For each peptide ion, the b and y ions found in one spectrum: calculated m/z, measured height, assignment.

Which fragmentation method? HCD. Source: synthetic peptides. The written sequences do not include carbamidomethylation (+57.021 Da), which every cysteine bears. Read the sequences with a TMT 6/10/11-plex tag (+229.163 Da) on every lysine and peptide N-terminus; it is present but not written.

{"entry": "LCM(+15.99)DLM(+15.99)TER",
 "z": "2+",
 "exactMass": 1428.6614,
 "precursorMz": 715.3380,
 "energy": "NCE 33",
 "mz": [175.1190,343.2543,665.3287,765.3473],
 "intensity": [100,50,75,75],
 "ann": ["y1","b1","y5","b4"]}

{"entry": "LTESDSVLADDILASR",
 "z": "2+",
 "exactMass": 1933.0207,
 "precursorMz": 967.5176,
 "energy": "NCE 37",
 "mz": [175.1190,262.1510,333.1881,343.2543,444.3019,446.2722,559.3562,573.3445,660.3766,674.3832,775.4035,789.4101,860.4472,862.4355,961.5040,973.5313,1072.5997,1074.5880,1145.6251,1159.6317,1260.6521,1274.6587,1361.6907,1375.6791,1488.7631,1490.7333,1591.7810,1601.8472,1759.9163],
 "intensity": [34,10,11,50,20,12,100,25,8,62,42,6,9,25,30,10,4,12,5,30,8,4,10,20,3,5,13,2,3],
 "ann": ["y1","y2","y3","b1","b2","y4","y5","b3","b4","y6","b5","y7","y8","b6","b7","y9","y10","b8","b9","y11","b10","y12","y13","b11","b12","y14","y15","b13","b15"]}

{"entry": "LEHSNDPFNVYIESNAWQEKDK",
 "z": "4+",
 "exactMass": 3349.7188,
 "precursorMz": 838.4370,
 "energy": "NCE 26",
 "mz": [376.2757,463.2325,489.3052,511.7589,553.3345,585.2931,609.3558,642.3145,646.3741,681.8927,691.8488,738.9142,773.3804,782.4302,809.4301,810.4307,829.9224,846.9515,847.7724,894.4437,903.4935,925.4577,985.0252,1030.4998,1034.5594,1091.5808,1165.1151,1169.5789,1213.6415,1283.6218,1382.6902],
 "intensity": [6,25,3,7,3,14,5,49,11,7,73,9,26,24,12,3,18,58,3,8,59,25,100,4,20,24,3,3,16,2,4],
 "ann": ["y1","b6^2","y4^2","b7^2","y5^2","b8^2","b3","b9^2","y6^2","y7^2","b10^2","y8^2","b11^2","y9^2","y16^3","b5","b12^2","y10^2","y17^3","b13^2","y11^2","b6","y12^2","b16^2","y13^2","y14^2","y15^2","b8","y16^2","b9","b10"]}

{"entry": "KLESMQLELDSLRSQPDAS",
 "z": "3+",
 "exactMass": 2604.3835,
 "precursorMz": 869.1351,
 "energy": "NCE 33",
 "mz": [177.0870,294.2177,350.7597,389.1667,415.2810,458.7970,517.2253,524.3173,587.4281,588.3466,644.8886,709.4099,760.3584,765.9519,823.4654,829.5547,866.9814,873.4424,916.5868,960.4745,1001.5740,1045.0900,1047.6273,1075.5015,1109.1193,1175.6858,1188.5854,1215.1592,1317.6281,1417.8125,1430.7122],
 "intensity": [3,5,5,27,24,22,2,27,7,100,49,71,3,16,38,4,7,5,5,23,4,4,9,22,23,7,21,3,19,2,10],
 "ann": ["y2","b1^2","b2^2","y4","b3^2","b4^2","y5","b5^2","b1","b6^2","b7^2","b8^2","y7","b9^2","b10^2","b3","b11^2","y8","b4","y9","b13^2","b14^2","b5","y10","b15^2","b6","y11","b17^2","y12","b8","y13"]}

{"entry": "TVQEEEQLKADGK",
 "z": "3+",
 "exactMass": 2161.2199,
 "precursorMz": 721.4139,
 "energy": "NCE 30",
 "mz": [331.2179,376.2757,430.2863,433.2972,488.8132,545.3552,548.3242,558.3448,609.3845,619.3613,673.9058,687.3875,738.4271,772.4402,802.9484,807.9588,816.4301,865.4723,866.9777,893.9830,916.5119,945.4727,976.6191,1073.5312,1186.6154],
 "intensity": [13,4,11,67,10,10,10,7,15,17,17,9,15,31,10,15,10,100,15,3,20,13,7,9,5],
 "ann": ["b1","y1","b2","y2","y5^2","y6^2","y3","b3","y7^2","y4","y8^2","b4","y9^2","b9^2","y10^2","b10^2","b5","b11^2","y11^2","b12^2","y12^2","b6","y5","b7","b8"]}

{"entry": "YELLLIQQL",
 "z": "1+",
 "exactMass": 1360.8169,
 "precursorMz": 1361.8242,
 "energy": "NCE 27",
 "mz": [260.1605,388.2191,393.2336,522.2761,614.3872,635.3602,748.4443,861.5283,974.6124,1102.6710,1230.7295],
 "intensity": [1,2,5,11,1,24,57,100,90,41,25],
 "ann": ["y2","y3","b1","b2","y5","b3","b4","b5","b6","b7","b8"]}

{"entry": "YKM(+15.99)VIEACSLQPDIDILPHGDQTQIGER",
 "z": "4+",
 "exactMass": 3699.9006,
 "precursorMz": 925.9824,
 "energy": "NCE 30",
 "mz": [175.1190,361.1830,474.2671,498.8013,555.3433,570.7733,602.3256,619.2996,635.3218,655.3831,675.8417,732.3837,735.3985,778.9145,789.8972,831.4319,835.4565,846.4392,899.4858,903.9527,946.4589,952.4791,957.4993,1000.1855,1003.4803,1005.5256,1016.5084,1062.0677,1076.5542,1109.6793,1114.2489,1116.5664,1119.5812,1140.5392,1176.1232,1196.5817,1232.6653,1237.5920,1296.6216,1350.6760,1463.7601,1578.7871,1669.9058,1670.8698,1797.9644,1903.9508],
 "intensity": [5,4,2,6,7,15,2,61,2,10,10,9,11,23,3,11,30,9,100,2,4,24,2,1,24,15,2,3,1,2,1,3,36,12,11,2,13,96,2,10,2,3,2,1,3,2],
 "ann": ["y1","y3","y4","b4^2","b5^2","y10^2","y5","y11^2","y17^3","b7^2","y12^2","y13^2","b8^2","b9^2","y14^2","y7","b10^2","y15^2","b11^2","y16^2","y8","y17^2","b21^3","b22^3","y9","b13^2","y18^2","b14^2","b24^3","b5","b25^3","y20^2","b15^2","y10","b16^2","y21^2","b17^2","y11","y23^2","y12","y13","y14","b10","b25^2","b11","y17"]}

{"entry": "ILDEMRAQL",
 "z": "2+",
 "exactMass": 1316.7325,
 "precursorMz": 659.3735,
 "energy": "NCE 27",
 "mz": [132.1019,260.1605,331.1976,343.2543,456.3383,494.2784,529.7969,571.3653,593.8262,618.3392,700.4079,747.3818,862.4088,975.4928],
 "intensity": [3,6,10,53,14,32,11,100,92,73,63,85,13,30],
 "ann": ["y1","y2","y3","b1","b2","b6^2","b7^2","b3","b8^2","y5","b4","y6","y7","y8"]}

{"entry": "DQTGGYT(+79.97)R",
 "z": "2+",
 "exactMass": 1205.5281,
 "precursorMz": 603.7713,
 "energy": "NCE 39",
 "mz": [175.1190,345.1971,473.2557,574.3034,631.3249,688.3463,851.4097],
 "intensity": [78,100,45,33,46,97,39],
 "ann": ["y1","b1","b2","b3","b4","b5","b6"]}

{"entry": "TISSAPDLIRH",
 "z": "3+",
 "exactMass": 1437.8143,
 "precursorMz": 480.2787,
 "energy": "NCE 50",
 "mz": [156.0768,312.1779,331.2179,425.2619,444.3019,531.3340,538.3460,618.3660,653.3729,689.4031,750.4257],
 "intensity": [48,10,100,9,50,59,20,24,19,3,5],
 "ann": ["y1","y2","b1","y3","b2","b3","y4","b4","y5","b5","y6"]}

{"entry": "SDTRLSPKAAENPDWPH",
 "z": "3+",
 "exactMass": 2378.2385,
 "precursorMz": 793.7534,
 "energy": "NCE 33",
 "mz": [156.0768,253.1295,345.1926,432.2292,439.2088,445.2507,651.2885,672.4060,689.3780,707.9246,743.4431,765.3315,807.9644,864.9859,889.4941,913.5123,971.0257,974.5156,1064.0654],
 "intensity": [37,64,2,18,9,1,3,2,1,3,4,1,12,18,1,3,100,5,15],
 "ann": ["y1","y2","b4^2","b2","y3","b6^2","y5","b8^2","b4","b9^2","b10^2","y6","b11^2","b12^2","b6","b13^2","b14^2","y15^2","b15^2"]}